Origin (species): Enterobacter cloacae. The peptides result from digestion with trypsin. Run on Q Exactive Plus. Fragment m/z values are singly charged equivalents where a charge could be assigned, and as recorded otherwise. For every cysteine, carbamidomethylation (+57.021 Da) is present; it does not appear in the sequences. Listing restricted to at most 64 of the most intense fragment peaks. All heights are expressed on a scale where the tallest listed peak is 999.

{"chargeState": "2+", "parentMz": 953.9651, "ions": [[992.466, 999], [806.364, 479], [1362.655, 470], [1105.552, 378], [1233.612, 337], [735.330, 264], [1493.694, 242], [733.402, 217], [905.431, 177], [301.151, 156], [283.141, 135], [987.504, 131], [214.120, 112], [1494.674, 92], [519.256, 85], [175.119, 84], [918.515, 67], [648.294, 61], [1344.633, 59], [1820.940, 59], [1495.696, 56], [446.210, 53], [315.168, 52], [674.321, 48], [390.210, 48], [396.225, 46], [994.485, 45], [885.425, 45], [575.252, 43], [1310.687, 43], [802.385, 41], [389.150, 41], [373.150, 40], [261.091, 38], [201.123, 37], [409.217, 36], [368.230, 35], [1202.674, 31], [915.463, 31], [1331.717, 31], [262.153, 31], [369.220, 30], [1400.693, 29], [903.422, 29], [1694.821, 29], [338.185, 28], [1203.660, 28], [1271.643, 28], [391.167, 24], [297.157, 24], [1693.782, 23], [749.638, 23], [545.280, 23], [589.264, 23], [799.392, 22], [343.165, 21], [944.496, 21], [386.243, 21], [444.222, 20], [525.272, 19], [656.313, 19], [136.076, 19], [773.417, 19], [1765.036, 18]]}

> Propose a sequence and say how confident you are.
VNSLMEQISVASEEQSR
Chance of being right: 99%

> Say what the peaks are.
y1 175.119
int(SL) 201.123
b2 214.120
int(ME) 261.091
y2 262.153
b3-H2O 283.141
int(NSL-H2O) 297.157
b3 301.151
int(NSL) 315.168
int(MEQ) 389.150
y3 390.210
b4-H2O 396.225
y8-H2O 2+ 444.222
int(NSLM) 446.210
y4 519.256
b5 545.280
y5 648.294
b6-H2O 656.313
b6 674.321
y6 735.330
b7 802.385
y7 806.364
y8 905.431
b8 915.463
y9 992.466
y10 1105.552
y11 1233.612
y12-H2O 1344.633
y12 1362.655
y13 1493.694
y13 13C 1494.674
y13 13C2 1495.696